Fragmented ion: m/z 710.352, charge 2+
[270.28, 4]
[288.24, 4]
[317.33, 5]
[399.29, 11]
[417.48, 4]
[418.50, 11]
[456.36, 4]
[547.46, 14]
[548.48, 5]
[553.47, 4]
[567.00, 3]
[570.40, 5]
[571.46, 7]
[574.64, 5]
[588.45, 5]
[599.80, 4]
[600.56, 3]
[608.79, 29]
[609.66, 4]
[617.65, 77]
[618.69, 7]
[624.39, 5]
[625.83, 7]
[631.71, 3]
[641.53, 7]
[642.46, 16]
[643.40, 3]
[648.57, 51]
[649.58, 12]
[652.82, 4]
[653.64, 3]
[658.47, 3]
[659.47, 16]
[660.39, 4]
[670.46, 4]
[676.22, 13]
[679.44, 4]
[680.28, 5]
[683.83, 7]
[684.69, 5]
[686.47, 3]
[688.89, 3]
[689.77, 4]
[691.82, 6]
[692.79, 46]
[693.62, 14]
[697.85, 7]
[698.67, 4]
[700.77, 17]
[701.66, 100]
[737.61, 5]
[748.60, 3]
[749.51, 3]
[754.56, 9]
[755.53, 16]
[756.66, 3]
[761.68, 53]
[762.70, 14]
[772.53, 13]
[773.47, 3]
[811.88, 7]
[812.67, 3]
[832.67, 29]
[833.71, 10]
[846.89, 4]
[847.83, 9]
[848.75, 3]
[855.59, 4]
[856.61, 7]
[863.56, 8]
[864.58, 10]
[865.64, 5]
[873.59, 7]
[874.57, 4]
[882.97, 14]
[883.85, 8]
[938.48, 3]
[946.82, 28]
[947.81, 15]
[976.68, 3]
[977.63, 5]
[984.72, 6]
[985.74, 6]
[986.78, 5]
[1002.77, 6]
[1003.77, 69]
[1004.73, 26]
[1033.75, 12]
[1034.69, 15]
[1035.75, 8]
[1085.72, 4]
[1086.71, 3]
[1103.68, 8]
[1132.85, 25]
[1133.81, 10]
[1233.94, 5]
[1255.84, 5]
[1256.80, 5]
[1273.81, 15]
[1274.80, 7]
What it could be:
1. DATEGNALTETGIK | 99%
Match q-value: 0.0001; Residues whose order the peaks leave open: D1-A2, G12-I13
Assignments:
mz,ion
270.28,b3-H2O+
288.24,b3+
317.33,y3+
399.29,b4-H2O+
418.50,y4+
456.36,b5-H2O+
547.46,y5+
548.48,y5+ isotope
567.00,y11++
570.40,b6-H2O+
571.46,b6-NH3+
588.45,b6+
617.65,y12++
641.53,b7-H2O+
642.46,b7-NH3+
643.40,b7-NH3+ isotope
648.57,y6+
649.58,y6+ isotope
659.47,b7+
660.39,b7+ isotope
701.66,precursor-H2O++
754.56,b8-H2O+
755.53,b8-NH3+
756.66,b8-NH3+ isotope
761.68,y7+
762.70,y7+ isotope
772.53,b8+
773.47,b8+ isotope
832.67,y8+
833.71,y8+ isotope
855.59,b9-H2O+
856.61,b9-NH3+
873.59,b9+
874.57,b9+ isotope
946.82,y9+
947.81,y9+ isotope
984.72,b10-H2O+
1002.77,b10+
1003.77,y10+
1004.73,y10+ isotope
1085.72,b11-H2O+
1103.68,b11+
1132.85,y11+
1133.81,y11+ isotope
1255.84,b13-H2O+
1273.81,b13+
1274.80,b13+ isotope

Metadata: Sample origin: Selaginella moellendorffii. Protease: trypsin. MS used: Orbitrap Fusion Lumos. Fragments were measured at unit resolution, so match them within 0.5 m/z.